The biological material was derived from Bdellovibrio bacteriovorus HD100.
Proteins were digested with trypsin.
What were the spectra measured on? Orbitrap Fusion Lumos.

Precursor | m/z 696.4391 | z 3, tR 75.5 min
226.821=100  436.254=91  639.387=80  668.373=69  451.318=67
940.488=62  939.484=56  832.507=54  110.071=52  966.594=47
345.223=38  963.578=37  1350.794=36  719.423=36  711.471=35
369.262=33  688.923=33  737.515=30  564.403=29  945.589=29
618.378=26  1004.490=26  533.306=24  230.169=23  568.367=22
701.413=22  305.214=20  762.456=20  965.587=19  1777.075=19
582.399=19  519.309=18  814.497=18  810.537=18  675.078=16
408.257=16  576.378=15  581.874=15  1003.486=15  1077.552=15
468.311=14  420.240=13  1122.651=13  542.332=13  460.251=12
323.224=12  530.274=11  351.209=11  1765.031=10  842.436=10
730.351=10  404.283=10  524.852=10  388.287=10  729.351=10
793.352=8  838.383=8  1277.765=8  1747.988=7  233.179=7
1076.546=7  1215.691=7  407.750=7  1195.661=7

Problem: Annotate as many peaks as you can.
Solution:
- y1, 451.32
- y2, 564.40
- y3, 711.47
- y4, 810.54
- y9, 1350.79
- b1, 737.52
- b1++, 369.26
- b3++, 468.31
- b4++, 524.85
- b5++, 581.87
- b6, 1277.77
- b6++, 639.39
- b7++, 688.92
- b8++, 762.46
- cleaved tag, 305.21

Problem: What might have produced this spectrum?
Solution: [TMTpro]-K[TMTpro]PTLNDVFLK[TMTpro] (high)

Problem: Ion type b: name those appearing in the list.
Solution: b1, b3, b4, b5, b6, b7 and b8.

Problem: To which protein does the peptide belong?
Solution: Nod factor export ATP-binding protein I (nodI, Q6MRE9), residues 290 to 299.

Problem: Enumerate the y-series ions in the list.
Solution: y1, y2, y3, y4 and y9.

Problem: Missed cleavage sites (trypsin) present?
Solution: No.